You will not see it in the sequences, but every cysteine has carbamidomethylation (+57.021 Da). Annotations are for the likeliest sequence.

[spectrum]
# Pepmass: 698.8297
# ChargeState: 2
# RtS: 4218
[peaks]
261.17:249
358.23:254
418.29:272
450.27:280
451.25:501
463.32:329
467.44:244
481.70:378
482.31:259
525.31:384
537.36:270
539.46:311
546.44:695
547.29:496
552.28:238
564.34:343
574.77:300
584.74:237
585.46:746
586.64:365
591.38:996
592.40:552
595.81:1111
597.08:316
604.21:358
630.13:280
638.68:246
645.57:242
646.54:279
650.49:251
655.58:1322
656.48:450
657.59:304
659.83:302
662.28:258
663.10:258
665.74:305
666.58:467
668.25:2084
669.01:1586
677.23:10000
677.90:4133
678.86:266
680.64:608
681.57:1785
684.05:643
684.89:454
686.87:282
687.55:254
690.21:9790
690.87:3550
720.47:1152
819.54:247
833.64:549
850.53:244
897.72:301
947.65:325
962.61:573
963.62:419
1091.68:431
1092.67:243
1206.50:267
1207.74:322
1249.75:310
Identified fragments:
| m/z | ion |
|---|---|
| 463.32 | y3 +RCK |
| 591.38 | y4 +Q |
| 720.47 | y5 +E |
| 833.64 | y6 +I |
| 962.61 | y7 +E |
| 1091.68 | y8 +E |
| 595.81 | y9++ +V |
| 564.34 | b4 |
| 690.21 | precursor-H2O++ |
| 963.62 | y7 13C |
| 1092.67 | y8 13C |
Leading candidate: (carb)-YVEEIEQRCK
Confidence in the match: 90%
Other possibilities: -
Modified residues: carbamylation on the N-terminus; Mass error: -0.3 ppm; Share of listed intensity explained: 28%; Protein: Regulatory protein DegR (degR, P68731); Taxon: Bacillus subtilis; Precursor neutral mass: 1395.645 Da; Stretches of unproven order: R8-K10

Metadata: Sampled organism(s): Bacillus subtilis subsp. subtilis str. 168. Experimental condition: strain: 168 trp+; material: cells; extract: Lys-C digest; method: LTQ Orbitrap Elite, CID. Ion dissociation was performed by CID. Fragment tolerance: 0.5 m/z.